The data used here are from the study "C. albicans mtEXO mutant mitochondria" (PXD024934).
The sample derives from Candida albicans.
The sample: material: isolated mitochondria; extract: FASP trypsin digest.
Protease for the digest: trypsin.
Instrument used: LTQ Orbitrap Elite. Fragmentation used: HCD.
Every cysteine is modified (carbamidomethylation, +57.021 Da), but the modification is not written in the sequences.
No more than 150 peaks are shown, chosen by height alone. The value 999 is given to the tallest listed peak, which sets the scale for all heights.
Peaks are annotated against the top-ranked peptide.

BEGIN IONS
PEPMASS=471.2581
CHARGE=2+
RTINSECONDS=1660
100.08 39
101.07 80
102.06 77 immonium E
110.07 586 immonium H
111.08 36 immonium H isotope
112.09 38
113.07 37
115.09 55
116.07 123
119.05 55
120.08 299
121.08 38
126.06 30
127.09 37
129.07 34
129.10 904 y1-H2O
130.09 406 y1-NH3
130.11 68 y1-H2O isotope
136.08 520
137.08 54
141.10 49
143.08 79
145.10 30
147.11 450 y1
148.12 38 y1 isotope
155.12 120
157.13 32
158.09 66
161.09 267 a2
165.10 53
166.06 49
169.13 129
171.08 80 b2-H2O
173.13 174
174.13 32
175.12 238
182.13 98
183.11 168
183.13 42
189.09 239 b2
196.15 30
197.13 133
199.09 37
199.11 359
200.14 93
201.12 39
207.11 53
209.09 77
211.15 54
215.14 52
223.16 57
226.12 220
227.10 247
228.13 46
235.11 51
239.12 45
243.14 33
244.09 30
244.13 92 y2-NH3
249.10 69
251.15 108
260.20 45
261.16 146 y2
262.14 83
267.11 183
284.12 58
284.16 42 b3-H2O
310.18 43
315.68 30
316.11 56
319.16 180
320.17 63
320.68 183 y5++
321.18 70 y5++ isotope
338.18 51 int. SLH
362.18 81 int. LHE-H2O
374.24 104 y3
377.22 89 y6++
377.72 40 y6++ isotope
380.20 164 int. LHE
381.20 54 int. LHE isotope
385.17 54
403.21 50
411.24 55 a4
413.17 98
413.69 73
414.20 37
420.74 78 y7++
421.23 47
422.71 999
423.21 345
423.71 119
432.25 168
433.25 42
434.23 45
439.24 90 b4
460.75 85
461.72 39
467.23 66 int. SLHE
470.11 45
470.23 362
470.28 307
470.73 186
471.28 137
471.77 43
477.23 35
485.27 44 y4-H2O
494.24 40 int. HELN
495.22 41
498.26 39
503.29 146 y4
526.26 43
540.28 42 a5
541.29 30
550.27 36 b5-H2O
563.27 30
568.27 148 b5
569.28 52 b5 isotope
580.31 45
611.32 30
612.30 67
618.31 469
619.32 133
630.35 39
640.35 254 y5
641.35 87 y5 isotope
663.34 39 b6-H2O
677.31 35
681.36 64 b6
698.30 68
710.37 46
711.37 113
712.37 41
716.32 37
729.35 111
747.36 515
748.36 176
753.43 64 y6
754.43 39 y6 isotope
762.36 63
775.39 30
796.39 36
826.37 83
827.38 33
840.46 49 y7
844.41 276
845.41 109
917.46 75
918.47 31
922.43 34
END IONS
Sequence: TSLHELNK
Estimated probability: 0.99
Formula: C40H68N12O14; Explained intensity: 33%; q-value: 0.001; From protein: Mitochondrial thiamine pyrophosphate carrier 1 (YHM1, A0A1D8PPR4); Protein positions: 51-58; Order not shown by the fragments: none